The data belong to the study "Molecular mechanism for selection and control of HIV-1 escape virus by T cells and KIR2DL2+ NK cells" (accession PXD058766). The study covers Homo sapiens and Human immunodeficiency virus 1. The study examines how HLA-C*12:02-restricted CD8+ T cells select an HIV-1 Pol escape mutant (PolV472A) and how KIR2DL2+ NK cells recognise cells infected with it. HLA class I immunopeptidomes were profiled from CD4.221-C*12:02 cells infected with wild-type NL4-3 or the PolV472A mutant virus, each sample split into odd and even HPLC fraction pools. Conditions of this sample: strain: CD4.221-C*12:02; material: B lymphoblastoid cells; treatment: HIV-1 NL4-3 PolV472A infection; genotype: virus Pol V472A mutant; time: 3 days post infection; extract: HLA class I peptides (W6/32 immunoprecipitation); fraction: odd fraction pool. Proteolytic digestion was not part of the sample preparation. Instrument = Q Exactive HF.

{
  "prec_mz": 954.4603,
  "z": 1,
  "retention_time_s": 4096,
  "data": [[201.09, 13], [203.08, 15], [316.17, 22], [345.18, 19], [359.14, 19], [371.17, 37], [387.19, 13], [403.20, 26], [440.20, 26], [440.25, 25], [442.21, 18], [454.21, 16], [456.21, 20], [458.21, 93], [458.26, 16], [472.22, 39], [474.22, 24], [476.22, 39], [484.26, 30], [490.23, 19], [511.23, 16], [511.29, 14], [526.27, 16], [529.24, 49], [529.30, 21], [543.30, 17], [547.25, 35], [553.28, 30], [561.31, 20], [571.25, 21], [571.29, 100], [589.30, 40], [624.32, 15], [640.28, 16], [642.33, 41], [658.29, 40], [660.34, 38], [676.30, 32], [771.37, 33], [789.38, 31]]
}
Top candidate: MAISSVAEF (99%)
PTMs: none
Theoretical neutral mass: 953.4528 Da
Error: +0.2 ppm
Matched intensity: 39%
Bond coverage: 7 of 8
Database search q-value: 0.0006
Protein match: Midasin (MDN1, Q9NU22)
Location: 3119-3127
Species: Homo sapiens
Precursor neutral mass: 953.453 Da
Order not shown by the fragments: M1-A2
Fragment ions: b2 = 203.08, b3 = 316.17, b4 = 403.20, b5 = 490.23, b6 = 589.30, b7 = 660.34, b8 = 789.38, b5-H2O = 472.22, b6-H2O = 571.29, b7-H2O = 642.33, b8-H2O = 771.37, a6 = 561.31, int(SSVA) = 345.18, int(SVAE) = 387.19